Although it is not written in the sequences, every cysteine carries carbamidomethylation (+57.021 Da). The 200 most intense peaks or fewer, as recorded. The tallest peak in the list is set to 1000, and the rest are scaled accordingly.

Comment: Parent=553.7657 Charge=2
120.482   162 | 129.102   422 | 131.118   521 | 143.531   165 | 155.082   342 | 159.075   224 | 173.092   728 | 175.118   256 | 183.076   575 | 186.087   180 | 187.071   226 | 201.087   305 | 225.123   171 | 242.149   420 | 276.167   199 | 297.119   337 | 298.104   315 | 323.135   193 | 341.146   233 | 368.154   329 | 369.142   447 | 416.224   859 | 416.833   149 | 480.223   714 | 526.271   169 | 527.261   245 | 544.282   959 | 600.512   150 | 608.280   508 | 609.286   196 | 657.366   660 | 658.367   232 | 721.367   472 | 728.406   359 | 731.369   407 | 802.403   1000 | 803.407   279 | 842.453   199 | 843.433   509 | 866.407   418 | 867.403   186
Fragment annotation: y1 +R (175.118), y4 +GTM(+15.99) (480.223), y5 +Q (608.280), y6 +L (721.367), b2 +EA (201.087), y4-CH4SO (416.224), y5-CH4SO (544.282), y6-CH4SO (657.366), y7-CH4SO (728.406), b2-H2O (183.076), b3-H2O (297.119), b3-NH3 (298.104), b4-H2O (368.154), b4-NH3 (369.142), a2 (173.092), y5 13C (609.286), y6-CH4SO 13C (658.367)
Peptide: EANALQGTM(+15.99)R [near certain]
Modifications: oxidation on M9
Theoretical neutral mass: 1105.5186 Da
Precursor error: -1.6 ppm
Share of listed intensity explained: 54%
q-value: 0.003
Protein: Large ribosomal subunit protein uL6 (rplF, Q1LI52)
Position in protein: 60-69
Taxon: Cupriavidus metallidurans
Order not shown by the fragments: E1-A2, N3-A4, G7-M9

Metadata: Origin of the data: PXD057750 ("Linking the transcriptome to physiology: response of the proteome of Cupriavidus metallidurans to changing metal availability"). The origin of the sample is Cupriavidus metallidurans CH34. Conditions of this sample: medium: Tris-buffered mineral salt medium with sodium gluconate. Protease used: trypsin. Fragment spectra were generated by HCD and measured on Orbitrap Exploris 480.